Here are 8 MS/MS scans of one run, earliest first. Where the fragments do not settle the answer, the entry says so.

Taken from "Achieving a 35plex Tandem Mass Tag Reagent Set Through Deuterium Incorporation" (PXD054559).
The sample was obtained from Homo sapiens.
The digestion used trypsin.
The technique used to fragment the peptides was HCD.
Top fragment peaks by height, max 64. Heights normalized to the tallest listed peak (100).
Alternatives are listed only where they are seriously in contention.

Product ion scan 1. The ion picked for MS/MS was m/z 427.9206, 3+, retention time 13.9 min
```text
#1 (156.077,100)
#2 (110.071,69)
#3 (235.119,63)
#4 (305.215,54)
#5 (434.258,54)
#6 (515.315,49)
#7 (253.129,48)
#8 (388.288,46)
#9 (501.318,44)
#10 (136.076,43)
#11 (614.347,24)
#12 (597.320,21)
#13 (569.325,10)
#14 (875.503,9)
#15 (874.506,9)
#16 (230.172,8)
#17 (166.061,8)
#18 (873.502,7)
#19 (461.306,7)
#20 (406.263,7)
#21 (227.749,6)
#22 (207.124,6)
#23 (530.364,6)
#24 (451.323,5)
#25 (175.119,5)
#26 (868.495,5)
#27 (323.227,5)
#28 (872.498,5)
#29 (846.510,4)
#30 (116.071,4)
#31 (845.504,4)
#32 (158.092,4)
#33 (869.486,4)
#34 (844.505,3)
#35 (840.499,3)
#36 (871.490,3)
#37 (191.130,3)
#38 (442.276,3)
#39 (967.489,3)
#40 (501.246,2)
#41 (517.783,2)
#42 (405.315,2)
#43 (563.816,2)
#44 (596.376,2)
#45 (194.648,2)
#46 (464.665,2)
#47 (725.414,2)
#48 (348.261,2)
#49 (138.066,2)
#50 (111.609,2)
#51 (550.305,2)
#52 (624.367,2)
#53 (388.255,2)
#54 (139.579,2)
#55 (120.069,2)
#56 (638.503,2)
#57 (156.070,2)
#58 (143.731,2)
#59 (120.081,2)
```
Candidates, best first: no reliable match

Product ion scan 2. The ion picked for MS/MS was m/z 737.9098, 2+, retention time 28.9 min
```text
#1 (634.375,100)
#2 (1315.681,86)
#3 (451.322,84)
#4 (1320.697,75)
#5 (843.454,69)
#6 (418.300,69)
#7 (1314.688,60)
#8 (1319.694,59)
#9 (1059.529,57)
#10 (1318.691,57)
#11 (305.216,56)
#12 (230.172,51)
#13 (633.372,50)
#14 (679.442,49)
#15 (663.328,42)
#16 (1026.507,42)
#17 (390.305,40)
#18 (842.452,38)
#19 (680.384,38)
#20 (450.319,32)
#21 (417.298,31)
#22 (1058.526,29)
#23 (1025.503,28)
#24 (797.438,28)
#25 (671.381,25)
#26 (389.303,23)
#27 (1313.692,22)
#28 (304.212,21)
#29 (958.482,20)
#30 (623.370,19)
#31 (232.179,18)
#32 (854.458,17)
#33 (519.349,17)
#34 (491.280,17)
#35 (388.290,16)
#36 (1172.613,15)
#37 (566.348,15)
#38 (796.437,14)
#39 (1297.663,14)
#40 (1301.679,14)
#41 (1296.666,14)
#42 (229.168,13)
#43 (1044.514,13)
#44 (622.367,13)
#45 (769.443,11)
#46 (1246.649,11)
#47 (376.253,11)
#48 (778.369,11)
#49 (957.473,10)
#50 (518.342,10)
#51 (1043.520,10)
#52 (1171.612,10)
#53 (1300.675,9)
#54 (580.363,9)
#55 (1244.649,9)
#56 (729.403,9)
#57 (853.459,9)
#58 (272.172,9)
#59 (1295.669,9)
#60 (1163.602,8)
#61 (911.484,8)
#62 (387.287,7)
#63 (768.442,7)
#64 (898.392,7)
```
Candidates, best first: unassigned

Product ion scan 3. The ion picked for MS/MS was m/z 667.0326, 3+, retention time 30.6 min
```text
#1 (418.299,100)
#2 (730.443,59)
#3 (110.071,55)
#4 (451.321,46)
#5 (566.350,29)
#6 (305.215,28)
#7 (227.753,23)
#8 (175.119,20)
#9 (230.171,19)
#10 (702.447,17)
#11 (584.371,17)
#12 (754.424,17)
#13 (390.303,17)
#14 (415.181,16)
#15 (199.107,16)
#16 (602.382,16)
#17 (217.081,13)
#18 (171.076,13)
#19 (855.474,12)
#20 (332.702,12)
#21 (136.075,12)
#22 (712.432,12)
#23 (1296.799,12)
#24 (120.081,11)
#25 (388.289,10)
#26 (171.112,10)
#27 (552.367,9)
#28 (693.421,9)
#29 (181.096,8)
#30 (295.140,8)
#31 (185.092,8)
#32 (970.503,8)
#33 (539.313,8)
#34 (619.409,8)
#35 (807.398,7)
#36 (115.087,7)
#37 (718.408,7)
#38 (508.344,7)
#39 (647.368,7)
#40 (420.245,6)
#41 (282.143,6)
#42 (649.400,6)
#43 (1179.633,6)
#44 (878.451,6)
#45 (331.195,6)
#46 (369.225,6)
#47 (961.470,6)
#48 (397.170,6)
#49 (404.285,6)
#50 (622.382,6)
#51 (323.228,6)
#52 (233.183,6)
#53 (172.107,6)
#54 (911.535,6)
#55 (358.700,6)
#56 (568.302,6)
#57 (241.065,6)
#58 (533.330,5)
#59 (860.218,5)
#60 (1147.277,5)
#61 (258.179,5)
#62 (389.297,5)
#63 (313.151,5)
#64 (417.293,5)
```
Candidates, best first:
* [TMTpro]-LPSQPTTDTSTDK[TMTpro] (confidence 0.98)
Modifications: a TMTpro tag on the N-terminus and a TMTpro tag on K13; Stretches of unproven order: P2-S3, P5-T7, S10-T11
Annotated peaks: y1+ (451.32) | y2+ (566.35) | y4+ (754.42) | y5+ (855.47) | y6+ (970.50) | b1+ (418.30) | b3+ (602.38) | b4+ (730.44) | b3-H2O+ (584.37) | b4-H2O+ (712.43) | a1+ (390.30) | a4+ (702.45) | int(PSQ-H2O) (295.14) | int(PSQ) (313.15) | int(PTTD) (415.18) | whole tag (305.22)

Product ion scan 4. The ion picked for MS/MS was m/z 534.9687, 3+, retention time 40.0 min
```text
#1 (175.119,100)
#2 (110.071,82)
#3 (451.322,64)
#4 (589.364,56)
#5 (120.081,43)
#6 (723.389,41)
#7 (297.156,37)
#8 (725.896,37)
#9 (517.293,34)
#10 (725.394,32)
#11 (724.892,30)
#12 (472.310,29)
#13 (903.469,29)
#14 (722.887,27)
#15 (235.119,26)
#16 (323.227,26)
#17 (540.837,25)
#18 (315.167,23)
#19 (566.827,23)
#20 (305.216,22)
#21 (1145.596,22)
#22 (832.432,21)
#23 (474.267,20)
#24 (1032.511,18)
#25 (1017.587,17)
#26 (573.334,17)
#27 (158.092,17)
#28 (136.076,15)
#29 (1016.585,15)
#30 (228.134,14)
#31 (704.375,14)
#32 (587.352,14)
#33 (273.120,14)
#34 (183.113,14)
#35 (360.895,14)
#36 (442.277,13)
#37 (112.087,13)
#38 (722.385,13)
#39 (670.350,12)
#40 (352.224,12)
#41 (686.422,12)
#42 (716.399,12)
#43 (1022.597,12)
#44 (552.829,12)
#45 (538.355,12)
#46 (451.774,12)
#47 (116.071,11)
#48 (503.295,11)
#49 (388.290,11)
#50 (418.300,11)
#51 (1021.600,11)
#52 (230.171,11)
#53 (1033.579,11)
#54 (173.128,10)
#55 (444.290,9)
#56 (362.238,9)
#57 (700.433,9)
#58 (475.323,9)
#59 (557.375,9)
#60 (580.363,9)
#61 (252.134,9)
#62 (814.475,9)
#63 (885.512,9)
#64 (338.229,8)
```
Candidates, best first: no peptide assigned

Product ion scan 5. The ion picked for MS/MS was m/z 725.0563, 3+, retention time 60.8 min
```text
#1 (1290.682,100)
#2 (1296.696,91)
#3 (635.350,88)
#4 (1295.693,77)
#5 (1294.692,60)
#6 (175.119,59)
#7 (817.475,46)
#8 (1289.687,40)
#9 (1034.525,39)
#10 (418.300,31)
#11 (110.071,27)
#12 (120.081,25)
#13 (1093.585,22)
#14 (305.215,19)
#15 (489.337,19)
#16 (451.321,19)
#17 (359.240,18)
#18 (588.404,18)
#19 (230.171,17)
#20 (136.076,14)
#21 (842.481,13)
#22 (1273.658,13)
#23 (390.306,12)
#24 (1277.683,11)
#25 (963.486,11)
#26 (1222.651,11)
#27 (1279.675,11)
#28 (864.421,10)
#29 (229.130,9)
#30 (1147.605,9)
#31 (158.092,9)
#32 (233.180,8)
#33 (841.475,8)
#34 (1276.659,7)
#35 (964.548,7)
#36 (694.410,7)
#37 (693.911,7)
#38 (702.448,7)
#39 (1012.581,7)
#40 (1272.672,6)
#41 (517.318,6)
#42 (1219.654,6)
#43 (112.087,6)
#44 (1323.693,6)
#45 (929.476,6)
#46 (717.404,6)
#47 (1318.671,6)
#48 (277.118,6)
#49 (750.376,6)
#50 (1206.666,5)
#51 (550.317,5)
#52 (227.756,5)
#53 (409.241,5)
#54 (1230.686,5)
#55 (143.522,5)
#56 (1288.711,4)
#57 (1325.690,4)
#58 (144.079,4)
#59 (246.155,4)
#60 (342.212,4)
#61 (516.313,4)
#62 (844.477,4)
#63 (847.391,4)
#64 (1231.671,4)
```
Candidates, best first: no peptide assigned

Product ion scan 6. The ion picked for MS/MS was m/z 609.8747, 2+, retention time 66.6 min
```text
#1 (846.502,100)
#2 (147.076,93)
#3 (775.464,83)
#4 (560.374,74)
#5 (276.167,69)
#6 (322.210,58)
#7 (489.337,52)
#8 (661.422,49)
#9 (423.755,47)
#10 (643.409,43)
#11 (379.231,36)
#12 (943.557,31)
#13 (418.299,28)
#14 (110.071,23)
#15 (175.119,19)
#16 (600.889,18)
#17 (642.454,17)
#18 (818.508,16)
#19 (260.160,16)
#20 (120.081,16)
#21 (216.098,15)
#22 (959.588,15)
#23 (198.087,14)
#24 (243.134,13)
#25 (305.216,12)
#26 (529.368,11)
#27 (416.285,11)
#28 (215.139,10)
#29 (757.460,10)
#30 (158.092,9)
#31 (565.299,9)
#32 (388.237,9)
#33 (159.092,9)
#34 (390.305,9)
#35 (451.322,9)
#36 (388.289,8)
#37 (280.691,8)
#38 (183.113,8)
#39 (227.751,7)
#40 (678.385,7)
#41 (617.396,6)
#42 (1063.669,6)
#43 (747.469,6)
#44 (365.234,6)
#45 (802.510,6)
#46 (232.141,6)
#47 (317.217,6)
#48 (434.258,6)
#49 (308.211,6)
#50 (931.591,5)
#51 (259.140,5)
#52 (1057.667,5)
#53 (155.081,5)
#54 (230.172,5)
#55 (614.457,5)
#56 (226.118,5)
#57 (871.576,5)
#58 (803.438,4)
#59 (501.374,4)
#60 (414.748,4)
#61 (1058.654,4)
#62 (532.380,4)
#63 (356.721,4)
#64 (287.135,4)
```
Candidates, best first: unidentified

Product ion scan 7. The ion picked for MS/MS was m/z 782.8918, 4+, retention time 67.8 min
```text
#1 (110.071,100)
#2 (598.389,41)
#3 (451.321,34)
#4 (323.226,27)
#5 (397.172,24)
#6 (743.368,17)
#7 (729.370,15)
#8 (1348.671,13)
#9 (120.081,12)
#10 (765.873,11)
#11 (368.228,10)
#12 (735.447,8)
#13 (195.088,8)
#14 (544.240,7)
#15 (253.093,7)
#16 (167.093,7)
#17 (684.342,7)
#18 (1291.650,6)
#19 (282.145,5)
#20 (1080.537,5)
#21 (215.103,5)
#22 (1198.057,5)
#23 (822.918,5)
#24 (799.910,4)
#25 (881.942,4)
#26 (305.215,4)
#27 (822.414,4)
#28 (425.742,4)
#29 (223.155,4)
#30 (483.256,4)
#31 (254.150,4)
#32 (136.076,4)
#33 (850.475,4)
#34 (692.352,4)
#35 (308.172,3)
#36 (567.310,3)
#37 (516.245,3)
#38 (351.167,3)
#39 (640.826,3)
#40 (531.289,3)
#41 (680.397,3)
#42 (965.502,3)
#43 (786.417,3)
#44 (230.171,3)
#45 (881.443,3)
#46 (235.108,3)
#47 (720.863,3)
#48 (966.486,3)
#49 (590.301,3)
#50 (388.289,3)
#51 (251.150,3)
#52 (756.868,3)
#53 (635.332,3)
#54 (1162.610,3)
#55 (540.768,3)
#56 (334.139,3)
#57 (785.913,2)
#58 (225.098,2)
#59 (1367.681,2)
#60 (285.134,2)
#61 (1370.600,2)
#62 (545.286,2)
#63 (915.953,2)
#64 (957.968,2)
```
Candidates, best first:
* [TMTpro]-YSSSVHDPNGEYM[Oxidation]FMRAVNTAK[TMTpro] (confidence 0.25)
* [TMTpro]-YSSSVHDPNGEYMFM[Oxidation]RAVNTAK[TMTpro] (confidence 0.25)
* something else (confidence 0.50)
The site of the modification is ambiguous.
Annotated peaks, assuming the first: y1+ (451.32) | b4+ (729.37) | b6+ (965.50) | b6++ (483.26) | b7+ (1080.54) | b7++ (540.77) | y12-H2O++ (881.94) | immonium H (110.07) | immonium F (120.08) | immonium Y (136.08) | whole tag (305.22)

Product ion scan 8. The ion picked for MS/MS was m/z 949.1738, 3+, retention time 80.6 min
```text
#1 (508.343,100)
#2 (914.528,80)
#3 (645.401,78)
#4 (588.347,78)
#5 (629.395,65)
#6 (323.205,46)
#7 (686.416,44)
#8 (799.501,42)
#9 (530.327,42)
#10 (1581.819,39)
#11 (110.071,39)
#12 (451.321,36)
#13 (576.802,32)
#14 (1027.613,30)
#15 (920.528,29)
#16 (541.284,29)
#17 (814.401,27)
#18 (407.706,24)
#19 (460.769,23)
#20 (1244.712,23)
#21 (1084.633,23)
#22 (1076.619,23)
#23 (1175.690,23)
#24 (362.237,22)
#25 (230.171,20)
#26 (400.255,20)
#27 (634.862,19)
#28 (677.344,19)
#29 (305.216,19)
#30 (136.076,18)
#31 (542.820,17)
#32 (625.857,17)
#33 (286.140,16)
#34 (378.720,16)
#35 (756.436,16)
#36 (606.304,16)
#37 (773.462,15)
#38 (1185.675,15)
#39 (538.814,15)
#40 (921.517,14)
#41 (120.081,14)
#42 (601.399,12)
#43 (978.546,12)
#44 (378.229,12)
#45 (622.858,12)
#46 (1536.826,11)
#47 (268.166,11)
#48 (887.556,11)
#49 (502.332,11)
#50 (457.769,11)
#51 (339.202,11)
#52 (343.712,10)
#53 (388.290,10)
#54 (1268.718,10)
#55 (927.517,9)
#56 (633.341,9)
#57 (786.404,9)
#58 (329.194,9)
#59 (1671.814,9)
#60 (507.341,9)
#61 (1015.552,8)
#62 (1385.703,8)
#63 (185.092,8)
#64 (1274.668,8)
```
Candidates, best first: no peptide assigned